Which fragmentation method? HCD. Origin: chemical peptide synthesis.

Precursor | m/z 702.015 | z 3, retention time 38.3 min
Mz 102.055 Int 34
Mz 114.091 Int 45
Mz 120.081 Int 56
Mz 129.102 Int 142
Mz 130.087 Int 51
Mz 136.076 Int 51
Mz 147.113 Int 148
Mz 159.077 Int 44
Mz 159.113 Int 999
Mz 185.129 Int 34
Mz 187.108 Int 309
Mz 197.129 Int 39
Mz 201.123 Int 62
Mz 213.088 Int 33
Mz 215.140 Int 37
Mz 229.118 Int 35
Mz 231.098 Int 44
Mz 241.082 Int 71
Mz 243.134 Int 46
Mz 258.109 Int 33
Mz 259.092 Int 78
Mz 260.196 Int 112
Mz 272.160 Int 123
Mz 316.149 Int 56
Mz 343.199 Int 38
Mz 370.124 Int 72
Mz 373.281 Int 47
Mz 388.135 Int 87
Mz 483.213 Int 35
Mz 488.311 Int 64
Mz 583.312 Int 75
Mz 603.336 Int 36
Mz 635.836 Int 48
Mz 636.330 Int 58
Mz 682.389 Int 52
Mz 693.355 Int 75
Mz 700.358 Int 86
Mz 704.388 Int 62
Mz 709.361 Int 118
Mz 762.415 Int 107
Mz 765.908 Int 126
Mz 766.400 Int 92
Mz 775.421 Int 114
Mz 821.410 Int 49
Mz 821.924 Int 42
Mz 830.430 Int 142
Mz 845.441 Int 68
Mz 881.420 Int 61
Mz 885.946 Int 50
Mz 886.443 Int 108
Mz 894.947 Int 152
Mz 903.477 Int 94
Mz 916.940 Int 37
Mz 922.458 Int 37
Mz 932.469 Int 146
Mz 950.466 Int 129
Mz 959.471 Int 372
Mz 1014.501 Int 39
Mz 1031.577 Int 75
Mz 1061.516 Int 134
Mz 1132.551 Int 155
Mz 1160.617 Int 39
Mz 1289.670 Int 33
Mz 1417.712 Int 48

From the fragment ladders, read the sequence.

Taking the precursor at m/z 702.015 with its charge of 3+, we get a neutral mass of 2103.023 Da.

Stepping through the y ions from the C-terminus, beginning from water plus a proton (19.018):
y1 147.113: +128.095 = K
y2 260.196: +113.083 = L/I
y3 373.281: +113.085 = L/I
y4 488.311: +115.030 = D
y5 603.336: +115.025 = D
y6 704.388: +101.052 = T
y7 775.421: +71.033 = A
y8 903.477: +128.056 = Q
y9 1031.577: +128.100 = K
y10 1160.617: +129.040 = E
y12 1417.712: +257.095 = perhaps C(+57.02) + P, or E + Q (order unknown)
The whole peptide (MH+) lies 686.32 above the last y ion, matching an unresolved gap

b series | from N-terminus | start H+ (1.007):
b2 187.108: +186.101 = perhaps S + V (order unknown)
b3 316.149: +129.041 = E

Between the cleavages of b 316.149 and y 1417.712, by the precursor mass: 371.18 = an unresolved gap

These steps get as far as [186.101]E[371.18][257.095]EKQATDDLLK, leaving the gaps open. I and L are not distinguished.

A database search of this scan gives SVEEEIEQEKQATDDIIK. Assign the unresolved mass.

186.101: SV, 186.100 by calculation
371.18: EEI, 371.169 by calculation
257.095: EQ, 257.101 by calculation
Whole peptide: calculated 2103.022 Da, measured 2103.023.

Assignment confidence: almost certain
Assignments: 159.113 a2, 959.471 y16^2, 187.108 b2, 894.947 y15^2, 147.113 y1, 129.102 y1-H2O, 830.430 y14^2, 950.466 y16-H2O^2, 765.908 y13^2, 709.361 y12^2, 775.421 y7, 260.196 y2, 886.443 y8-NH3, 903.477 y8, 388.135 internal EEE, 700.358 y12-H2O^2, 259.092 internal EE, 1031.577 y9, 370.124 internal EEE-H2O, 241.082 internal EE-H2O, 488.311 y4, 704.388 y6, 201.123 internal VE-CO, 636.330 y11-NH3^2, 316.149 b3, 130.087 y1-NH3, 885.946 y15-H2O^2, 821.410 y14-H2O^2, 635.836 y11-H2O^2, 1417.712 y12, 373.281 y3, 243.134 internal EI, 231.098 internal EE-CO, 821.924 y14-NH3^2, 1160.617 y10, 215.140 internal EI-CO, 603.336 y5, 229.118 internal VE, 102.055 imm(E), 258.109 internal EQ